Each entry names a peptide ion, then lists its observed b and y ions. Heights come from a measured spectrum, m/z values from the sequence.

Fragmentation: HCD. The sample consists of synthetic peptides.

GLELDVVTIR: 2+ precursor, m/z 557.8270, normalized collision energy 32
[944.541, 37.7%] <y8>
[815.499, 45.4%] <y7>
[702.414, 78.5%] <y6>
[627.335, 2.4%] <b6>
[587.388, 69.7%] <y5>
[529.316, 4.9%] <y9++>
[528.266, 2.7%] <b5>
[488.319, 35.7%] <y4>
[413.239, 5.0%] <b4>
[389.251, 21.9%] <y3>
[351.711, 0.5%] <y6++>
[300.155, 32.8%] <b3>
[288.203, 18.1%] <y2>
[175.119, 47.6%] <y1>
[171.113, 100.0%] <b2>

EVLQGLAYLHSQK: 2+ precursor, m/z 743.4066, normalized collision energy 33
[1257.695, 22.9%] <y11>
[1144.611, 16.4%] <y10>
[1016.552, 100.0%] <y9>
[959.531, 16.0%] <y8>
[846.447, 46.0%] <y7>
[775.410, 32.3%] <y6>
[629.351, 6.1%] <y11++>
[612.346, 29.0%] <y5>
[572.809, 9.5%] <y10++>
[527.282, 6.1%] <b5>
[499.262, 37.8%] <y4>
[362.203, 26.9%] <y3>
[342.202, 10.9%] <b3>
[275.171, 3.5%] <y2>
[229.118, 71.2%] <b2>
[147.113, 22.3%] <y1>

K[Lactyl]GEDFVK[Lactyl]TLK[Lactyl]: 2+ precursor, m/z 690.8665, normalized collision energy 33
[1162.599, 1.3%] <b9>
[1049.515, 2.7%] <b8>
[948.467, 3.9%] <b7>
[748.351, 16.2%] <b6>
[649.283, 9.9%] <b5>
[633.382, 6.5%] <y4>
[562.298, 3.6%] <y8++>
[525.261, 3.1%] <b8++>
[502.214, 10.4%] <b4>
[474.737, 1.8%] <b7++>
[433.266, 11.8%] <y3>
[387.187, 10.4%] <b3>
[332.218, 39.4%] <y2>
[258.145, 5.2%] <b2>
[219.134, 100.0%] <y1>

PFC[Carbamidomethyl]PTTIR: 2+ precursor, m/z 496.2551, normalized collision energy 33
[894.450, 51.7%] <y7>
[747.382, 84.3%] <y6>
[587.351, 100.0%] <y5>
[490.298, 4.7%] <y4>
[405.159, 13.2%] <b3>
[389.251, 3.3%] <y3>
[374.195, 4.8%] <y6++>
[294.179, 4.0%] <y5++>
[288.203, 2.7%] <y2>
[245.128, 36.4%] <b2>
[175.119, 28.4%] <y1>

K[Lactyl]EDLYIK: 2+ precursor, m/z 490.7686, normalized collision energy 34
[834.424, 1.8%] <b6>
[780.414, 92.5%] <y6>
[721.340, 16.1%] <b5>
[651.371, 77.2%] <y5>
[558.277, 39.9%] <b4>
[445.193, 92.8%] <b3>
[423.260, 43.8%] <y3>
[330.166, 40.1%] <b2>
[260.197, 79.7%] <y2>
[147.113, 100.0%] <y1>